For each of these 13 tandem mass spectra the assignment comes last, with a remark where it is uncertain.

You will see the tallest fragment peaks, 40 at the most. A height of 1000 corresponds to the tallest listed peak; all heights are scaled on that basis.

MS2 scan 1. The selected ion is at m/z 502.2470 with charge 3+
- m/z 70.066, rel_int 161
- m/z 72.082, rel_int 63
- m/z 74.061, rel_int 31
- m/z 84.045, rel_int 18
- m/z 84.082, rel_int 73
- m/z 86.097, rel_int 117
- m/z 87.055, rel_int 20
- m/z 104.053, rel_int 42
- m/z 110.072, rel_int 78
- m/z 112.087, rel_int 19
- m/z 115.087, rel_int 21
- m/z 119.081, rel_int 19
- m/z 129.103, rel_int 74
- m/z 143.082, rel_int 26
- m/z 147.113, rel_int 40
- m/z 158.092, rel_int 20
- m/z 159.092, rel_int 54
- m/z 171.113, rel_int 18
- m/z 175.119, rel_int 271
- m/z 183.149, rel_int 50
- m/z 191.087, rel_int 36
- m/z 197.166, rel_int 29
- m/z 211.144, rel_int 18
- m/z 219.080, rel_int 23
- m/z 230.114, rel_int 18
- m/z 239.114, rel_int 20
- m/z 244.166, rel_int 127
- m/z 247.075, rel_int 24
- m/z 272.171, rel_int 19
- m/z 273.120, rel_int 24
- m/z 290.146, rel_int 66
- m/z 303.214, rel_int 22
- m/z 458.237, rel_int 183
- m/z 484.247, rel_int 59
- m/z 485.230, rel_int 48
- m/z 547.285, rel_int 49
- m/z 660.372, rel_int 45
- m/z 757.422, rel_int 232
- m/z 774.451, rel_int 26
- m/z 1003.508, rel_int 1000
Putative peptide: no confident match

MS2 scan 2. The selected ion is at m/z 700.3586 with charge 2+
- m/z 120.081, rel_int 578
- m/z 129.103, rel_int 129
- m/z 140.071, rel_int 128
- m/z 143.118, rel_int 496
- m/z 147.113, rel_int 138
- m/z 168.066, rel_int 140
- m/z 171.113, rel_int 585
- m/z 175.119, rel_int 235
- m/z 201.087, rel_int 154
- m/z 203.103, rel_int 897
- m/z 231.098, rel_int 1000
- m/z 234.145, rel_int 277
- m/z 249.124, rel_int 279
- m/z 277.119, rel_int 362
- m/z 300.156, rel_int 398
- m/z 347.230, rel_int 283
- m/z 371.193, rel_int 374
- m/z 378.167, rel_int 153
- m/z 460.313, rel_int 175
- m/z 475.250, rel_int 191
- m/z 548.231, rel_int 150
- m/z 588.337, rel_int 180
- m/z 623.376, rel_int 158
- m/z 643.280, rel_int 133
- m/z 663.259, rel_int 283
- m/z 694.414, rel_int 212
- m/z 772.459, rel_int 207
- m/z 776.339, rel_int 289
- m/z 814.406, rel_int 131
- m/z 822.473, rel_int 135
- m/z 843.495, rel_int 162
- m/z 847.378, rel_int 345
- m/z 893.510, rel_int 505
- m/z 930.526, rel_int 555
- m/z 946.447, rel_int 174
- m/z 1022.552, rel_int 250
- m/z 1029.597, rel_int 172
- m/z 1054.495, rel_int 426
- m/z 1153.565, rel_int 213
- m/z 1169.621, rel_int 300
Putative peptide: no reliable match

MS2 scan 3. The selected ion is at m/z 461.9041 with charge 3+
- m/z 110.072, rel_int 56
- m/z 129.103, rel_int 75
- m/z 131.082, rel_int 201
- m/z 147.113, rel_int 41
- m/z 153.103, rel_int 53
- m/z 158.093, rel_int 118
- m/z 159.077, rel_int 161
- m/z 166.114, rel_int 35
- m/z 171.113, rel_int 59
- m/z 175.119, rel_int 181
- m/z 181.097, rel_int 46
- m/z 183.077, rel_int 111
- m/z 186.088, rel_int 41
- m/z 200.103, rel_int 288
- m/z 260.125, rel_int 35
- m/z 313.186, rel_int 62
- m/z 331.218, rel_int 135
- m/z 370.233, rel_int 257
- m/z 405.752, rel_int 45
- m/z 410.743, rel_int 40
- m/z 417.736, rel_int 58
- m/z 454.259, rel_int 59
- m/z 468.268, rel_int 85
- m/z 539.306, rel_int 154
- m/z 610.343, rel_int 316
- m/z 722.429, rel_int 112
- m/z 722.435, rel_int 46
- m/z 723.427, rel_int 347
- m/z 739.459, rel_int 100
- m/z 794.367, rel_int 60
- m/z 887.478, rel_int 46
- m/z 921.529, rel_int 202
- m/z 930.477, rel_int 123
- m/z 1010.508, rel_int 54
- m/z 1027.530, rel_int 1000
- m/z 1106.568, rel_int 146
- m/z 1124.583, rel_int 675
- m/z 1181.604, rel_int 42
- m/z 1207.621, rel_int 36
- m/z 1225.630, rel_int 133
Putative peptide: no reliable match

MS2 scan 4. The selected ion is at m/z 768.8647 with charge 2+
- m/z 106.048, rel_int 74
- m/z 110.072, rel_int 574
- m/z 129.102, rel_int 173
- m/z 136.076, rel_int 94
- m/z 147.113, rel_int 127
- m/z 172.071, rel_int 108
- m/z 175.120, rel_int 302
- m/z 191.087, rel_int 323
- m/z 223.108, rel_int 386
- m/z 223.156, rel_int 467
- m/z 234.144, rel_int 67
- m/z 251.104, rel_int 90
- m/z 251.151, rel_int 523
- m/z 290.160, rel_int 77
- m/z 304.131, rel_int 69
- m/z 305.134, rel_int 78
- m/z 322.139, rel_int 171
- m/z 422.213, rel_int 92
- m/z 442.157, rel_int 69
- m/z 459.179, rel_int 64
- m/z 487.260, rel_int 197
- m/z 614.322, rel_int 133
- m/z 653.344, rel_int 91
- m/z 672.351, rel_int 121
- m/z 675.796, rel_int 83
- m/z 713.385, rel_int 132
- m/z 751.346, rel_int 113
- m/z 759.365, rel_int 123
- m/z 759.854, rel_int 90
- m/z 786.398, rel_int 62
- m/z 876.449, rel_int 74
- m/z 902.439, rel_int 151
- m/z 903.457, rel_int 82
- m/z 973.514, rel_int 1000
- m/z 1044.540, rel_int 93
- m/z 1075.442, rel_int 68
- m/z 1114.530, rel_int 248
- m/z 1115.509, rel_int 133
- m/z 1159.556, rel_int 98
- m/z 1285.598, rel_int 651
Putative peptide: not identified

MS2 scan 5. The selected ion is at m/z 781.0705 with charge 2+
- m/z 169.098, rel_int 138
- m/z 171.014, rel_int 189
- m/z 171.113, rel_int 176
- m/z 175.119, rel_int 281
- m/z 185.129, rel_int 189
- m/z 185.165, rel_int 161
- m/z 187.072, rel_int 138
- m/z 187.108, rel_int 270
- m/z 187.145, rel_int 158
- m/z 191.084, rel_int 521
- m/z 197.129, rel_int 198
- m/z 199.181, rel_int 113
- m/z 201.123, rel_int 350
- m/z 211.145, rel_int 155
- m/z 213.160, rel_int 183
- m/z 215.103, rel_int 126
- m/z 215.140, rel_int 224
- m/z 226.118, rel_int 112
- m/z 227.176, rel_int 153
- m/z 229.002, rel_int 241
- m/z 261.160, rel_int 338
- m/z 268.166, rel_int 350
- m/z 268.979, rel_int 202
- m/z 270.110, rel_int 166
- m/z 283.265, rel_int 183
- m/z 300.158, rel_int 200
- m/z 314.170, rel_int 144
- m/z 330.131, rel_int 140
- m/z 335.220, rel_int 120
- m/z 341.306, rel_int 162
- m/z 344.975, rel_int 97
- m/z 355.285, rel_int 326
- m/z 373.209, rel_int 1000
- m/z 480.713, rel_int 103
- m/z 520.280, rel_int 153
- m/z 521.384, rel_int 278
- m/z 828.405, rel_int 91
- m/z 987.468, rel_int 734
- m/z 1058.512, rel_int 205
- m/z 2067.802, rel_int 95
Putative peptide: no reliable match

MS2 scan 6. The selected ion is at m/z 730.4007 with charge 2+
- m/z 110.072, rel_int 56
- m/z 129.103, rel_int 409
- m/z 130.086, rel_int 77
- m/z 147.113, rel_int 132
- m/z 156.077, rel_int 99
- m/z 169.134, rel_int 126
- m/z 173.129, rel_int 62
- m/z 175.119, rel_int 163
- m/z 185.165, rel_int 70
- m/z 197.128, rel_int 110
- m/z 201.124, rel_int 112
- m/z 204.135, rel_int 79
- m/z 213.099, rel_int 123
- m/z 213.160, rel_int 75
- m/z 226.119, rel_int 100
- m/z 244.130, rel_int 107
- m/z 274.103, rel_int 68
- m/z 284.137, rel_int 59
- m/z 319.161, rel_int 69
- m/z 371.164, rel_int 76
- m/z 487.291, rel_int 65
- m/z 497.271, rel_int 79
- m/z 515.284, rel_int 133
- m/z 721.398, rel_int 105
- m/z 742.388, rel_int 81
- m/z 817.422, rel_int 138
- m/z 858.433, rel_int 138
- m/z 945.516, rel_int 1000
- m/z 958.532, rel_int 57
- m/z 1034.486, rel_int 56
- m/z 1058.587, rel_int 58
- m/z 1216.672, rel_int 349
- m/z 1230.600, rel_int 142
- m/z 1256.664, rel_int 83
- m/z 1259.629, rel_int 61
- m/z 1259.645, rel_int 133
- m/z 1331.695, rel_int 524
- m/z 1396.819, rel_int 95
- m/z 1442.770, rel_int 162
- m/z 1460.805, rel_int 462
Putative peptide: unassigned

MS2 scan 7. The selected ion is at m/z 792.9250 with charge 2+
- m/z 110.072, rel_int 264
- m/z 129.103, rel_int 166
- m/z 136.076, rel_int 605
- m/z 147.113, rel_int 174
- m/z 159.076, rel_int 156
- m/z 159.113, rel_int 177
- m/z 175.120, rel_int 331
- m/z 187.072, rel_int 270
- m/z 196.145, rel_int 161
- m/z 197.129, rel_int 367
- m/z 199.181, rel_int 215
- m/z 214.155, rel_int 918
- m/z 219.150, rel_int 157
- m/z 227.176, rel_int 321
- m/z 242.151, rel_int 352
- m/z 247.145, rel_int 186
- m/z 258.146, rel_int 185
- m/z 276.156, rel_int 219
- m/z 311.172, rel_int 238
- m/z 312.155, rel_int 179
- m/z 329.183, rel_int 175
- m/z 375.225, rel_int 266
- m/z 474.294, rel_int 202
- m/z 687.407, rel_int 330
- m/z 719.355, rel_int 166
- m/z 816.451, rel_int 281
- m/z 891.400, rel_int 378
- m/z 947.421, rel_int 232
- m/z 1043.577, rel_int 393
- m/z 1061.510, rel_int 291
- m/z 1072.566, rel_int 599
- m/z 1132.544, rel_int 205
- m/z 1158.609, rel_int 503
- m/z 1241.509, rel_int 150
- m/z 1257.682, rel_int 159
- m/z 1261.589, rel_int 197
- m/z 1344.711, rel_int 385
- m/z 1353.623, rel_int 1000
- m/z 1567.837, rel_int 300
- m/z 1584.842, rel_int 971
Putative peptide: unknown

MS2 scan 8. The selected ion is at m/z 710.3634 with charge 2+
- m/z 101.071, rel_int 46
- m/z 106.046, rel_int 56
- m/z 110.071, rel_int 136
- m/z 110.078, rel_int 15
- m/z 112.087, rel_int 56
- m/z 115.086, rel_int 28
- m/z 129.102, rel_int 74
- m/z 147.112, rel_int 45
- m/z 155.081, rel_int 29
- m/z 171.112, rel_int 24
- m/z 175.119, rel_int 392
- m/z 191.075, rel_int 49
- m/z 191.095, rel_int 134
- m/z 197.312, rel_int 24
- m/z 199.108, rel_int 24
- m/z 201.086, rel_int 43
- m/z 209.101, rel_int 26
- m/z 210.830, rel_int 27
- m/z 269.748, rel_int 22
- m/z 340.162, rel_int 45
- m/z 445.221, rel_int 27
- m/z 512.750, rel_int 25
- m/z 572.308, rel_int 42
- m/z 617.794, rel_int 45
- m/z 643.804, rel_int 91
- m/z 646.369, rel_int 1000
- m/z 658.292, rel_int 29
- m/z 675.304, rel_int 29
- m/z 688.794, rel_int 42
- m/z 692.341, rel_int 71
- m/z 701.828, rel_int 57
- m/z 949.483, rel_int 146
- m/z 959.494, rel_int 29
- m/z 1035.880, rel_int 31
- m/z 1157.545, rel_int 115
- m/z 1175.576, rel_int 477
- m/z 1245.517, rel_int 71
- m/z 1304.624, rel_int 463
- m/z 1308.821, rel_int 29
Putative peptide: unidentified

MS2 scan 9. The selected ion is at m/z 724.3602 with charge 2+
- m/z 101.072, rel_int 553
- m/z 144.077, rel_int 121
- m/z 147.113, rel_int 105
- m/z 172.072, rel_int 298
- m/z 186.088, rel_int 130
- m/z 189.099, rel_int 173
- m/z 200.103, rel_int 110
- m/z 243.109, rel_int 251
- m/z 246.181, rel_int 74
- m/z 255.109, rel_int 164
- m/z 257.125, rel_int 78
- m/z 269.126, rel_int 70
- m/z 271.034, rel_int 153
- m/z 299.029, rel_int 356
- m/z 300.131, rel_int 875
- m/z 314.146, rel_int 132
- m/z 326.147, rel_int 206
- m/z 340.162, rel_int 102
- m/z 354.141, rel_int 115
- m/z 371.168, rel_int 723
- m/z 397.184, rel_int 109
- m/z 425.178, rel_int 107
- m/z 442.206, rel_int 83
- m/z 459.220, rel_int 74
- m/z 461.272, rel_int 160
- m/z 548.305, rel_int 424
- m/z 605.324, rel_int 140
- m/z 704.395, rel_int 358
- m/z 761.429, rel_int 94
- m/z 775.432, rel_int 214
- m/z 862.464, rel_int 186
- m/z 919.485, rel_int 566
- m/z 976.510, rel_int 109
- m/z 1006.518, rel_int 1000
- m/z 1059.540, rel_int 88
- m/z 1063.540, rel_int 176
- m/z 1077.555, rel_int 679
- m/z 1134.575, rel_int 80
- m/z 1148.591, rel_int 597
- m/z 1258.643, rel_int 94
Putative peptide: unidentified

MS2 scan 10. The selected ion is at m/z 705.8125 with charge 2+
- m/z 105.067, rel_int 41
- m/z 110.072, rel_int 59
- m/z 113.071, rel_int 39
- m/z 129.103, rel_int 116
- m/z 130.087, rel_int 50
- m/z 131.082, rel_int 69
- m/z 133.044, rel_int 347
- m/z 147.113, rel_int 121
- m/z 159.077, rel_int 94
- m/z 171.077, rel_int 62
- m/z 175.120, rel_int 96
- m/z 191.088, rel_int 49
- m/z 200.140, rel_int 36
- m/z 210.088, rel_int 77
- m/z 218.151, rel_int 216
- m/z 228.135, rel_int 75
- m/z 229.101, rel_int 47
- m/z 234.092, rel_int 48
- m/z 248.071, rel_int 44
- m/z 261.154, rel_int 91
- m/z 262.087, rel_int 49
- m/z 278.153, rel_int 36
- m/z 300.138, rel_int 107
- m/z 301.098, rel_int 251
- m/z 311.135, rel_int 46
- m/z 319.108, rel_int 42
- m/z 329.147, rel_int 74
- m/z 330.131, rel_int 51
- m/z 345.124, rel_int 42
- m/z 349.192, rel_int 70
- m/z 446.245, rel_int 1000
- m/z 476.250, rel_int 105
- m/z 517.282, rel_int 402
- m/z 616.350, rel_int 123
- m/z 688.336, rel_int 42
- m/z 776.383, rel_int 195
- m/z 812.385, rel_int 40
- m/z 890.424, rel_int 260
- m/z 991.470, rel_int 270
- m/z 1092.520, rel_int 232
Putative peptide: unassigned

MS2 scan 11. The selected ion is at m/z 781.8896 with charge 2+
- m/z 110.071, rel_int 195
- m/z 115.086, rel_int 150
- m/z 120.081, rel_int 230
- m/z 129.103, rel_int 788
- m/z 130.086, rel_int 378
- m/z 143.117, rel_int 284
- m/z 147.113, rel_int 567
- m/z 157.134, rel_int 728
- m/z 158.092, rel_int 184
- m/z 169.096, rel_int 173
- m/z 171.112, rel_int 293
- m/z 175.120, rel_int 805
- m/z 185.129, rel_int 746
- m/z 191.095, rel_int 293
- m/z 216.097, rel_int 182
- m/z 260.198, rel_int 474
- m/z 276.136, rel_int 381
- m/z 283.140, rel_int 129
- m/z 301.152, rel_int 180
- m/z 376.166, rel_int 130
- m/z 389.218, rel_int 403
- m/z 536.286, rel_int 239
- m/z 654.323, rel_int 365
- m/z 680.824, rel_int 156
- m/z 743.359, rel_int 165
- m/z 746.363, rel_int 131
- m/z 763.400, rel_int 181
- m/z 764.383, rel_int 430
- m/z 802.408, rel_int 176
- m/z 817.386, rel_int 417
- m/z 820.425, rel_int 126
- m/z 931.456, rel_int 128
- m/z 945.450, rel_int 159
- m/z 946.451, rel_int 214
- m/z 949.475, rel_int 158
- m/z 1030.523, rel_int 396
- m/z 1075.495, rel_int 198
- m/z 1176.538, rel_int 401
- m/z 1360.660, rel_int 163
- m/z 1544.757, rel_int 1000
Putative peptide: no reliable match

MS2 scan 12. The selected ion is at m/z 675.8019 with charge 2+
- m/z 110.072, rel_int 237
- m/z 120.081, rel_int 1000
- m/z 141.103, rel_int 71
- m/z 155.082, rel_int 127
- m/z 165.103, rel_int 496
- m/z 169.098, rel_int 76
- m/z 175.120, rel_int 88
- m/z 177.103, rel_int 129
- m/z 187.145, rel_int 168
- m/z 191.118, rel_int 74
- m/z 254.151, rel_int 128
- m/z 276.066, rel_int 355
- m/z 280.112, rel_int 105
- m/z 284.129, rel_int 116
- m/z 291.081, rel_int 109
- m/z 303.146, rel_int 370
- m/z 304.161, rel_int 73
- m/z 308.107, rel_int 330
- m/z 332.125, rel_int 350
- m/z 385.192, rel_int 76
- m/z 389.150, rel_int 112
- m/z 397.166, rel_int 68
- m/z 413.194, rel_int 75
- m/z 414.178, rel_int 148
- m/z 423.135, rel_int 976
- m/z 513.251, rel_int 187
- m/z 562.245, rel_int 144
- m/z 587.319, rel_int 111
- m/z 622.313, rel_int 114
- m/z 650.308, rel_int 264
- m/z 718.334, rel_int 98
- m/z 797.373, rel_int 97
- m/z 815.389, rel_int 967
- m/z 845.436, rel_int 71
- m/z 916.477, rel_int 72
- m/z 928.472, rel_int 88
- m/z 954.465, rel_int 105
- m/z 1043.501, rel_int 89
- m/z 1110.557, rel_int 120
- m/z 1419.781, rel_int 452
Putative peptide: unassigned

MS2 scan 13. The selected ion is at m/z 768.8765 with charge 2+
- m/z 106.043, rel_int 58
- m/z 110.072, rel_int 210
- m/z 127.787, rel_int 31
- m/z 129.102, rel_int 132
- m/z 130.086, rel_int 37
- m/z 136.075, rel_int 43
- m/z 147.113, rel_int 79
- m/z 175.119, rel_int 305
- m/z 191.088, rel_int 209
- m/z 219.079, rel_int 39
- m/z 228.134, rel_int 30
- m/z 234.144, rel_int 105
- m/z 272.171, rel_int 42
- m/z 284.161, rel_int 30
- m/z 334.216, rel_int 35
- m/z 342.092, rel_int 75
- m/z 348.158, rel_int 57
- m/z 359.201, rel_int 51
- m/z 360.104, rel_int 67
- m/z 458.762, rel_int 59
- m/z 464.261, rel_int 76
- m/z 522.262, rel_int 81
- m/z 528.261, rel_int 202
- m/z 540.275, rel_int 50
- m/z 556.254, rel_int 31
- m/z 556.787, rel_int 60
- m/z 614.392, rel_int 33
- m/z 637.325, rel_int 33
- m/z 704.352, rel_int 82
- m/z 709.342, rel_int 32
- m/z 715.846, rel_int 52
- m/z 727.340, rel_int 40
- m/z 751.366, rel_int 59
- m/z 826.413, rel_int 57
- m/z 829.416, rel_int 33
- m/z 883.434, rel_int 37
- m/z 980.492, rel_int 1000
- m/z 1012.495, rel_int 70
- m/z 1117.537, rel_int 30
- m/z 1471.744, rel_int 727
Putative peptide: unidentified

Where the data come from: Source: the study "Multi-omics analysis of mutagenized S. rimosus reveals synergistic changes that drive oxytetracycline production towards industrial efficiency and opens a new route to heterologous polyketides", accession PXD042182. The sample comes from Streptomyces rimosus subsp. rimosus. Digested with trypsin. What were the spectra measured on? Q Exactive HF. These are deconvoluted peaks, so an ion of higher charge, the precursor included, can appear at its 1+ m/z.